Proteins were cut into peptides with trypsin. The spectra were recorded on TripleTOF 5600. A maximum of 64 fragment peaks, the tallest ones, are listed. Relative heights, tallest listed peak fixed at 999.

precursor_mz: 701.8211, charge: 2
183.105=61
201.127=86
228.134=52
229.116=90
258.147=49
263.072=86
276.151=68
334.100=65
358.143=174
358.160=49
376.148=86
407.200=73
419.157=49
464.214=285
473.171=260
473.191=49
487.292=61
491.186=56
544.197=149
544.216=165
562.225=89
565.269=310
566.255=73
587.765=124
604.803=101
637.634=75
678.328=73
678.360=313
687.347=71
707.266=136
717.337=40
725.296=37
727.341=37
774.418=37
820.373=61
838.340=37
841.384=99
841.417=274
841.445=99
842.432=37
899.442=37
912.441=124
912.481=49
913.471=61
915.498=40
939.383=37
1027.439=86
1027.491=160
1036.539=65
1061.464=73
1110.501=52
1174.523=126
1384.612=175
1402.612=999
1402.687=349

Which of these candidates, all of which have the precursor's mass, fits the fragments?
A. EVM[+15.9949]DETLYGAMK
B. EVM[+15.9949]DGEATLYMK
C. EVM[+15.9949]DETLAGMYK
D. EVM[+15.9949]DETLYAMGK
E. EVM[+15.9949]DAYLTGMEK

It is E, EVM[+15.9949]DAYLTGMEK. Compare the matched b and y ions: 7 for A, 7 for B, 7 for C, 7 for D and 14 for E.

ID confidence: 0.90
Annotation: 201.127 [a2+], 229.116 [b2+], 258.147 [y2-H2O+], 263.072 [internal M[+15.9949]D], 276.151 [y2+], 358.143 [b3-H2O+], 376.148 [b3+], 407.200 [y3+], 464.214 [y4+], 473.171 [b4-H2O+], 491.186 [b4+], 544.216 [b5-H2O+], 562.225 [b5+], 565.269 [y5+], 587.765 [y10++], 678.360 [y6+], 707.266 [b6-H2O+], 725.296 [b6+], 820.373 [b7-H2O+], 841.417 [y7+], 912.441 [y8+], 1027.491 [y9+], 1174.523 [y10+]